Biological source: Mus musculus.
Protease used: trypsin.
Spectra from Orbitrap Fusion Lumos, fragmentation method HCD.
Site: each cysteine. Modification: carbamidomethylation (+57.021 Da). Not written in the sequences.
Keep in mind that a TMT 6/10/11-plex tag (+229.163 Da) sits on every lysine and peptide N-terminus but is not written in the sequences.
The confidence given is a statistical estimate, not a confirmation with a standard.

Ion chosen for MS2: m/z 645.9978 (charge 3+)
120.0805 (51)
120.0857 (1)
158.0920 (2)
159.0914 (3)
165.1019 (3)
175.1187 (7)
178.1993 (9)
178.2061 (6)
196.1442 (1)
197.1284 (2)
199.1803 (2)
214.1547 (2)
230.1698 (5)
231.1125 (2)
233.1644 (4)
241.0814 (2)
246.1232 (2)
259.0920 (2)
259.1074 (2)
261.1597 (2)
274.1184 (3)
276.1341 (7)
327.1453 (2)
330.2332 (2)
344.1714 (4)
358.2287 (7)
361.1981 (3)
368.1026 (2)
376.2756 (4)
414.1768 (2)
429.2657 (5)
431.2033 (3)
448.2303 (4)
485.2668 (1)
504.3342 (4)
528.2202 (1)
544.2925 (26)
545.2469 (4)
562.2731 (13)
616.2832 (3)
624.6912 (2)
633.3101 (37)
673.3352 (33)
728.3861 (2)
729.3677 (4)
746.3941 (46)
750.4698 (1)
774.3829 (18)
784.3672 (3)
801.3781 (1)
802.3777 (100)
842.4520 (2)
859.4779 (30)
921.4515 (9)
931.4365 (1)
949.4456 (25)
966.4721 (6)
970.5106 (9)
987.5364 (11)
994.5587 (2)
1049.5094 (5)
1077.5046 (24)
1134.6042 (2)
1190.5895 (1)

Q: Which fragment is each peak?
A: {"175.1187": "y1 +R", "361.1981": "y2 +W", "448.2303": "y3 +S", "562.2731": "y4 +N", "633.3101": "y5 +A", "746.3941": "y6 +L", "859.4779": "y7 +I", "987.5364": "y8 +Q", "1134.6042": "y9 +F", "358.2287": "b1 +Q", "429.2657": "b2 +A", "544.2925": "b3 +D", "673.3352": "b4 +E", "802.3777": "b5 +E", "949.4456": "b6 +F", "1077.5046": "b7 +Q", "1190.5895": "b8 +I", "158.0920": "y1-NH3", "344.1714": "y2-NH3", "431.2033": "y3-NH3", "545.2469": "y4-NH3", "616.2832": "y5-NH3", "728.3861": "y6-H2O", "729.3677": "y6-NH3", "842.4520": "y7-NH3", "970.5106": "y8-NH3", "485.2668": "y8-H2O^2", "784.3672": "b5-H2O", "931.4365": "b6-H2O", "330.2332": "a1", "774.3829": "a5", "921.4515": "a6", "1049.5094": "a7", "241.0814": "int(EE-H2O)", "246.1232": "int(SW-CO)", "259.0920": "int(EE)", "274.1184": "int(SW)", "276.1341": "int(FQ)", "120.0805": "Imm-F", "159.0914": "Imm-W", "230.1698": "cleaved tag"}

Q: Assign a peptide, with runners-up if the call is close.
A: QADEEFQILANSWR [confident, 99%]